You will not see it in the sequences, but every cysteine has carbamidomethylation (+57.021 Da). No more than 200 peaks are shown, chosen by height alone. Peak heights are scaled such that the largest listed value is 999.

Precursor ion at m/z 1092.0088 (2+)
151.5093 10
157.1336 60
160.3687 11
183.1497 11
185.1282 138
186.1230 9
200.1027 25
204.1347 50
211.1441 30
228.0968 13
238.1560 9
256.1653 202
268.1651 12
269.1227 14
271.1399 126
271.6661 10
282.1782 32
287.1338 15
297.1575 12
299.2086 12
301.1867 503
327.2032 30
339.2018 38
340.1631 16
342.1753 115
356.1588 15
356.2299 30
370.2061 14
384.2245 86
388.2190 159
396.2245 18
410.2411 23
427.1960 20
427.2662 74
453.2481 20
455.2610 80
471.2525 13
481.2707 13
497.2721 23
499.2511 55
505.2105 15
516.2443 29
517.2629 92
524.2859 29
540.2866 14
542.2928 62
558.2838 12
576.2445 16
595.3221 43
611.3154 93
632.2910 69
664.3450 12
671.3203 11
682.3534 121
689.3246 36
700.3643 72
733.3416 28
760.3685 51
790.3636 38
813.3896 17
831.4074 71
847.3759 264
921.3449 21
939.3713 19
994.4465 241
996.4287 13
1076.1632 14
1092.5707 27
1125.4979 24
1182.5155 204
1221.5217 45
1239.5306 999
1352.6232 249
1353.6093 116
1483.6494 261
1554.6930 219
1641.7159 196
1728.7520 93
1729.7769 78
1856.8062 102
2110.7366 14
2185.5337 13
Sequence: ALAAGASSAMIGGMFGGTDESPGK
P(correct): 0.99
Other candidates: none in contention
Mods: none
Molecular formula: C91H147N25O33S2
Theoretical neutral mass: 2182.0035 Da
Mass error: -0.2 ppm
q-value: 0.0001
Source protein: Inosine-5'-monophosphate dehydrogenase (guaB, A0A060HU17)
Taxon: Nitrososphaera viennensis
Peak annotations: 1239.5306 (y13) | 301.1867 (y3) | 847.3759 (y9) | 1483.6494 (y15) | 1352.6232 (y14) | 994.4465 (y10) | 1554.6930 (y16) | 1182.5155 (y12) | 256.1653 (b3) | 1641.7159 (y17) | 388.2190 (y4) | 185.1282 (b2) | 271.1399 (int AAGA) | 682.3534 (b9-H2O) | 1856.8062 (y20) | 1728.7520 (y18) | 611.3154 (b8-H2O) | 517.2629 (y5) | 384.2245 (b5) | 455.2610 (b6) | 427.2662 (a6) | 700.3643 (b9) | 831.4074 (b10) | 632.2910 (y6) | 542.2928 (b7) | 157.1336 (a2) | 499.2511 (y5-H2O) | 204.1347 (y2) | 1221.5217 (y13-H2O) | 790.3636 (y8) | 327.2032 (b4) | 356.2299 (a5) | 524.2859 (b7-H2O) | 733.3416 (y7) | 200.1027 (int AAG) | 1125.4979 (y11) | 813.3896 (b10-H2O) | 287.1338 (int AGAS) | 370.2061 (y4-H2O) | 299.2086 (a4) | 238.1560 (b3-H2O) | 186.1230 (y2-H2O)

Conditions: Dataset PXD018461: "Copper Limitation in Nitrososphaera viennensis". Sample origin: Nitrososphaera viennensis EN76. Conditions of this sample: strain: EN76; material: cells; treatment: copper limitation (TETA chelator); time: 13 days; extract: TRIzol protein extract. Digested with trypsin. Data acquired on Q Exactive Plus. Fragments with a clear isotope pattern were recalculated as singly charged ions.